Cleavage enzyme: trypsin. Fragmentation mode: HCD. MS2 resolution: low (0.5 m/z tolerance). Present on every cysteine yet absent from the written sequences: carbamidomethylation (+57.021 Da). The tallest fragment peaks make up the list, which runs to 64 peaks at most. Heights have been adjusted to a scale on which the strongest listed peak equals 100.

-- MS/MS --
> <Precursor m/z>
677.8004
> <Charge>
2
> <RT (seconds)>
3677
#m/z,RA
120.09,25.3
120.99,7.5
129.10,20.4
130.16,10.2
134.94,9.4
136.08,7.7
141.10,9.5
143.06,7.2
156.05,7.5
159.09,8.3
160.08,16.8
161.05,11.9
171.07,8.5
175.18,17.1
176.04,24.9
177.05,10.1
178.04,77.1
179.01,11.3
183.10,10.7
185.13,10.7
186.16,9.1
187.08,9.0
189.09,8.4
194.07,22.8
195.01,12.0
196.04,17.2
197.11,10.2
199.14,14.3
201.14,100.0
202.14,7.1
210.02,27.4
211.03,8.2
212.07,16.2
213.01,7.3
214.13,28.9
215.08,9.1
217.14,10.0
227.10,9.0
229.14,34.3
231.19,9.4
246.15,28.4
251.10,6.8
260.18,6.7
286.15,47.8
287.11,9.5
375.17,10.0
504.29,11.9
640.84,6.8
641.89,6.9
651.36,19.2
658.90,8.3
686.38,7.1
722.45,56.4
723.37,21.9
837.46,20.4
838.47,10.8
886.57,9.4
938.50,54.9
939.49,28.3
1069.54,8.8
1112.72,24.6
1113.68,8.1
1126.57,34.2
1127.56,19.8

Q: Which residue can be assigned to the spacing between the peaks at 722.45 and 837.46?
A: With a residue mass of 115.03, aspartate (D) matches the gap of 115.01.

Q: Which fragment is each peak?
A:
m/z 175.18: y1 +R
m/z 246.15: y2 +A
m/z 375.17: y3 +E
m/z 504.29: y4 +E
m/z 651.36: y5 +F
m/z 722.45: y6 +A
m/z 837.46: y7 +D
m/z 938.50: y8 +T
m/z 1069.54: y9 +M
m/z 1126.57: y10 +G
m/z 229.14: b2 +DL
m/z 286.15: b3 +G
m/z 686.38: b7-H2O
m/z 201.14: a2
m/z 120.09: imm. F
m/z 723.37: y6 13C
m/z 838.47: y7 13C
m/z 939.49: y8 13C
m/z 1127.56: y10 13C

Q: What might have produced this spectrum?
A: DLGMTDAFEEAR (99%)